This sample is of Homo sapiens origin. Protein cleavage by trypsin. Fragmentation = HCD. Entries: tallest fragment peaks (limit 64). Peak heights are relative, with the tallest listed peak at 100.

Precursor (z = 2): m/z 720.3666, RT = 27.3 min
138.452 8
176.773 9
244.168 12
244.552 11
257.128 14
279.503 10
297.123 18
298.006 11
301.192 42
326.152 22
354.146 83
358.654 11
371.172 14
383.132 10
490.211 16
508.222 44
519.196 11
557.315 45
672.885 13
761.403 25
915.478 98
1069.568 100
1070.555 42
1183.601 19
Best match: [Acetyl]-DGRPGEIC[Carbamidomethyl]VIGPK (90%)
Formula: C61H102N18O20S
Cleavages seen: 3 of 12
Protein match: Collagen alpha-1(XVI) chain (COL16A1, Q07092)
Organism: Homo sapiens
Order taken from the database: D1-R3, P4-I10, P12-K13
Annotated peaks:
| m/z | ion |
|---|---|
| 244.168 | y2 |
| 301.192 | y3 |
| 1069.568 | y10 |
| 371.172 | b3 |
| 354.146 | b3-NH3 |
| 508.222 | b5-NH3 |